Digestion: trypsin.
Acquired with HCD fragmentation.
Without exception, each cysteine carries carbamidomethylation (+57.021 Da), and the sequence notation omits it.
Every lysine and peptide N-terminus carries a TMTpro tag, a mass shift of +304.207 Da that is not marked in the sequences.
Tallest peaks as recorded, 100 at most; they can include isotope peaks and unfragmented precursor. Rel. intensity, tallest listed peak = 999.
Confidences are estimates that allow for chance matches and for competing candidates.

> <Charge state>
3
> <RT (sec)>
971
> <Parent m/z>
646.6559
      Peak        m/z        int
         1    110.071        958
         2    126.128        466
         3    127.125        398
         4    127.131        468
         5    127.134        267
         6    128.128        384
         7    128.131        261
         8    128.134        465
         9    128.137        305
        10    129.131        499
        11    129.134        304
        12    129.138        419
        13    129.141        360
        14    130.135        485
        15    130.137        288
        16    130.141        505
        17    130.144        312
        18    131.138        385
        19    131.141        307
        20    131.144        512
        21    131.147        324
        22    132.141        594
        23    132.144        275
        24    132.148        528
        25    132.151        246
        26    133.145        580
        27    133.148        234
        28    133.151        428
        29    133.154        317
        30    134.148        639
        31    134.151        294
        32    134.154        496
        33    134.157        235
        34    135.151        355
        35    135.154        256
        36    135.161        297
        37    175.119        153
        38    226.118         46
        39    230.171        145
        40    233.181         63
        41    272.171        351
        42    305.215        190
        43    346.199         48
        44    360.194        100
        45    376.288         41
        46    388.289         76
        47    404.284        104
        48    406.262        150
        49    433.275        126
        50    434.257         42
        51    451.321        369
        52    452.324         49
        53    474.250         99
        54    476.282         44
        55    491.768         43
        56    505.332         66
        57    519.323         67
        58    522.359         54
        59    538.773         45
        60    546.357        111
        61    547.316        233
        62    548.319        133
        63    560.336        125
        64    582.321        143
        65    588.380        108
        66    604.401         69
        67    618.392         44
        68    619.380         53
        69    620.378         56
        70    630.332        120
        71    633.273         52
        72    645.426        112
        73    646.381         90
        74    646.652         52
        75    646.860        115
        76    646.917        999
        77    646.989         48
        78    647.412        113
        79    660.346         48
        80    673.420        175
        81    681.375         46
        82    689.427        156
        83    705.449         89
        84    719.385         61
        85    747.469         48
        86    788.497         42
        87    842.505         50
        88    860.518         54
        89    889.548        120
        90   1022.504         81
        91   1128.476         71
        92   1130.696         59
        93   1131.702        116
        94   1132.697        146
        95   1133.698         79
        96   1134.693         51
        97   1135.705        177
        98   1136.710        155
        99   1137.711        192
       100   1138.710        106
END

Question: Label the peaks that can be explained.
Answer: 451.321: y1 +K, 681.375: y3 +DD, 1128.476: y7, 633.273: y8²⁺ +H, 406.262: b1 +T, 560.336: b3 +PG, 673.420: b4 +L, 434.257: b6²⁺ +HG, 491.768: b7²⁺ +D, 645.426: a4, 646.652: precursor³⁺, 110.071: imm H, 305.215: intact tag, 126.128: reporter, 127.125: reporter, 127.131: reporter, 127.134: reporter, 128.128: reporter, 128.131: reporter, 128.134: reporter, 128.137: reporter, 129.131: reporter, 129.134: reporter, 129.138: reporter, 129.141: reporter, 130.135: reporter, 130.137: reporter, 130.141: reporter, 130.144: reporter, 131.138: reporter, 131.141: reporter, 131.144: reporter, 131.147: reporter, 132.141: reporter, 132.144: reporter, 132.148: reporter, 132.151: reporter, 133.145: reporter, 133.148: reporter, 133.151: reporter, 133.154: reporter, 134.148: reporter, 134.151: reporter, 134.154: reporter, 134.157: reporter, 135.151: reporter, 135.154: reporter, 135.161: reporter, 452.324: y1 isotope, 646.989: precursor³⁺ isotope

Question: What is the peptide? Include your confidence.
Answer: TPGLHGDCDDDK (near certain, 99%)

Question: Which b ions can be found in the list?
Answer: b1, b3, b4, b6 and b7.

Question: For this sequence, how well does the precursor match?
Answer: The deviation from the calculated m/z of 646.6555 is +0.7 ppm.